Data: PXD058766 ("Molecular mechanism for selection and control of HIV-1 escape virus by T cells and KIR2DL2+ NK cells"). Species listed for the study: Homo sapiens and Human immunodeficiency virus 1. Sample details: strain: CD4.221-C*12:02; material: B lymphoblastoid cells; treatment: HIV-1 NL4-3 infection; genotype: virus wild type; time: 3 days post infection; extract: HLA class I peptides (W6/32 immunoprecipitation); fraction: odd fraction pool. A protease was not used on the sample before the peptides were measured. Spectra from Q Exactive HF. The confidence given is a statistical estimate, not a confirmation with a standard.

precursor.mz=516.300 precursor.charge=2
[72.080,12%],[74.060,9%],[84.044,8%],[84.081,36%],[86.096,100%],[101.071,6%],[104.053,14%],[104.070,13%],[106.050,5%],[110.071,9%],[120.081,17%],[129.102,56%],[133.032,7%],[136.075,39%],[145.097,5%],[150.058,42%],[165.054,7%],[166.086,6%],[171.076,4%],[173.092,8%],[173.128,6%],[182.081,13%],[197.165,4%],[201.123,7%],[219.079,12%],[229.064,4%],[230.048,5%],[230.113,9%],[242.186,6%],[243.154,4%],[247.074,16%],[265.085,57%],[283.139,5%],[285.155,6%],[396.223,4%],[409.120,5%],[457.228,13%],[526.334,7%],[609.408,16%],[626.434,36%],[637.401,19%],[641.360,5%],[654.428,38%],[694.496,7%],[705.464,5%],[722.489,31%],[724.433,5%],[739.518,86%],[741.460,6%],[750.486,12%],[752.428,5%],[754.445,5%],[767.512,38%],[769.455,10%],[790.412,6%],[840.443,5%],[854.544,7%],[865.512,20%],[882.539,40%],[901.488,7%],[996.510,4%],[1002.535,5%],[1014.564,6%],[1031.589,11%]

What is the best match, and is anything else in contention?
KIKGNILDM, probability 0.98

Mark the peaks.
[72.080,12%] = ?,[74.060,9%] = ?,[84.044,8%] = ?,[84.081,36%] = imm K-NH3,[86.096,100%] = imm L/I,[101.071,6%] = ?,[104.053,14%] = imm M,[104.070,13%] = ?,[106.050,5%] = ?,[110.071,9%] = ?,[120.081,17%] = ?,[129.102,56%] = ?,[133.032,7%] = ?,[136.075,39%] = ?,[145.097,5%] = ?,[150.058,42%] = y_1,[165.054,7%] = ?,[166.086,6%] = ?,[171.076,4%] = ?,[173.092,8%] = ?,[173.128,6%] = ?,[182.081,13%] = ?,[197.165,4%] = ?,[201.123,7%] = ?,[219.079,12%] = ?,[229.064,4%] = ?,[230.048,5%] = ?,[230.113,9%] = ?,[242.186,6%] = b_2,[243.154,4%] = ?,[247.074,16%] = y_2-H2O,[265.085,57%] = y_2,[283.139,5%] = ?,[285.155,6%] = internal-GNI,[396.223,4%] = ?,[409.120,5%] = ?,[457.228,13%] = ?,[526.334,7%] = ?,[609.408,16%] = ?,[626.434,36%] = a_6,[637.401,19%] = b_6-NH3,[641.360,5%] = ?,[654.428,38%] = b_6,[694.496,7%] = ?,[705.464,5%] = ?,[722.489,31%] = ?,[724.433,5%] = ?,[739.518,86%] = a_7,[741.460,6%] = ?,[750.486,12%] = b_7-NH3,[752.428,5%] = ?,[754.445,5%] = ?,[767.512,38%] = b_7,[769.455,10%] = ?,[790.412,6%] = y_7,[840.443,5%] = ?,[854.544,7%] = a_8,[865.512,20%] = b_8-NH3,[882.539,40%] = b_8,[901.488,7%] = ?,[996.510,4%] = ?,[1002.535,5%] = ?,[1014.564,6%] = ?,[1031.589,11%] = precursor

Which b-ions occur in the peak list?
b2, b6, b7 and b8.

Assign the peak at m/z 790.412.
The signal at m/z 790.412 corresponds to y_7, namely the last 7 residues (KGNILDM), charge 1+.